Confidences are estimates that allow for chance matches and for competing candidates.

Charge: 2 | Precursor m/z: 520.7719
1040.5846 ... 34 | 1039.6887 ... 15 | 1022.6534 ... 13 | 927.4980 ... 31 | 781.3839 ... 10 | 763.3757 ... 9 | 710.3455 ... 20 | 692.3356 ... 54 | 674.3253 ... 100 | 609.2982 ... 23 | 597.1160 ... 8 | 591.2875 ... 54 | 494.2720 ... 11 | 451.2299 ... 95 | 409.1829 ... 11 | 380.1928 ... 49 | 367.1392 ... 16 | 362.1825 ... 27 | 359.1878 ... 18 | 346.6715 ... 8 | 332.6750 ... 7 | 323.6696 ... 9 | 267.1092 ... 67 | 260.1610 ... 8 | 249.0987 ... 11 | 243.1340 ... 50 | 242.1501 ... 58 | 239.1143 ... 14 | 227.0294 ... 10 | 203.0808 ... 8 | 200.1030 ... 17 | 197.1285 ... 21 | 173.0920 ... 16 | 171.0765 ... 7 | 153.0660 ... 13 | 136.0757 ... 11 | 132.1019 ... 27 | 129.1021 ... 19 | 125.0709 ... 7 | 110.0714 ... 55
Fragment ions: 110.07: imm H, 132.10: y1, 173.09: int TA, 200.10: int AQ, 239.11: a2, 242.15: y2-H2O, 243.13: y2-NH3, 249.10: b2-H2O, 260.16: y2, 267.11: b2, 346.67: b7-H2O++, 362.18: b3-H2O, 380.19: b3, 451.23: b4, 591.29: b6-H2O, 609.30: b6, 692.34: b7-H2O, 710.35: b7, 763.38: b8-H2O, 781.38: b8
Peptide call: HEIAASTAQL (prob. 99%)
Elemental formula: C44H73N13O16 | Share of listed intensity explained: 64% | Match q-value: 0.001 | Neutral mass: 1039.529 Da | Order taken from the database: H1-E2, A5-S6

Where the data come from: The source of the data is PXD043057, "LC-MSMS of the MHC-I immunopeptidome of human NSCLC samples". The biological material was derived from Homo sapiens. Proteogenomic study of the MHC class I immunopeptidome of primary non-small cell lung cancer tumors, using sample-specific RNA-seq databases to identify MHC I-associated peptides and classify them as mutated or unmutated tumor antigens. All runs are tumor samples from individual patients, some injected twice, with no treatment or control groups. Recorded for this sample: material: lung tumor tissue; clinical group: non-small cell lung carcinoma; extract: MHC class I immunoprecipitation (W6/32), eluted peptides. No protease step here; the peptides were measured undigested. The peptides were measured on orbitrap.